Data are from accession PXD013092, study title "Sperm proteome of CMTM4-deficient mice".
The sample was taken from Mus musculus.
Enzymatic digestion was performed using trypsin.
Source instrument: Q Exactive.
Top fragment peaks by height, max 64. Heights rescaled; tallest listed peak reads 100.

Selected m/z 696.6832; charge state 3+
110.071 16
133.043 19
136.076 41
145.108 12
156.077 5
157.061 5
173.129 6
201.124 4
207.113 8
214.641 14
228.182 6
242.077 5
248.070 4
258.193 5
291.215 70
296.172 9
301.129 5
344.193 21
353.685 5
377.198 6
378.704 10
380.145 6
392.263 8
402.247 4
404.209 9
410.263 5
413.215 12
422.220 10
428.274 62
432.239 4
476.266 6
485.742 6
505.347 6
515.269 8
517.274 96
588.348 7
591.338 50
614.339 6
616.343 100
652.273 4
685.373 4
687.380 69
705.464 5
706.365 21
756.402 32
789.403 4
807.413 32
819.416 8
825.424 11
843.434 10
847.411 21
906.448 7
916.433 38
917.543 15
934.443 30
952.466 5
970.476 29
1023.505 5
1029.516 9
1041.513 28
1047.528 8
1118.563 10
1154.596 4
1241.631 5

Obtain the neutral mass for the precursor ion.
Result 2087.028 Da; calc: (m/z − 1.00728) × 3.

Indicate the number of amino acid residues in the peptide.
Length: 16 residues.

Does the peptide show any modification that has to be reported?
Yes (an iTRAQ 4-plex tag on the N-terminus, carbamidomethylation on C7 and an iTRAQ 4-plex tag on K16).

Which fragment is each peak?
291.215	y1 +K(+144.10)
428.274	y2 +H
214.641	y2²⁺
591.338	y3 +Y
296.172	y3²⁺
706.365	y4 +D
353.685	y4²⁺
807.413	y5 +T
404.209	y5²⁺
970.476	y6 +Y
485.742	y6²⁺
1041.513	y7 +A
1154.596	y8 +L
1241.631	y9 +S
258.193	b1 +(+144.10)-L
402.247	b3 +GS
517.274	b4 +D
616.343	b5 +V
687.380	b6 +A
847.411	b7 +C(+57.02)
934.443	b8 +S
1047.528	b9 +L
1118.563	b10 +A
410.263	y2-H2O
789.403	y5-H2O
952.466	y6-H2O
1023.505	y7-H2O
916.433	b8-H2O
1029.516	b9-H2O
588.348	a5
819.416	a7
906.448	a8
173.129	internal-SL-CO
201.124	internal-SL
248.070	internal-C(+57.02)S
301.129	internal-YH
380.145	internal-YTD
110.071	immonium H
133.043	immonium C(cam)
136.076	immonium Y
145.108	whole tag

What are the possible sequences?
{"(+144.10)-LGSDVAC(+57.02)SLAYTDYHK(+144.10)": "confident"}

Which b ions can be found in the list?
b1, b3, b4, b5, b6, b7, b8, b9 and b10.

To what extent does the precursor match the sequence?
The m/z should be 696.6819 in theory, so the error is +1.9 ppm.

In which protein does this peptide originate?
2-hydroxyacyl-CoA lyase 2 (Ilvbl, Q8BU33), residues 562 to 577.

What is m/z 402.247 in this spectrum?
The peak at m/z 402.247 is assigned to b3, which represents the first 3 residues (LGS), charge 1+.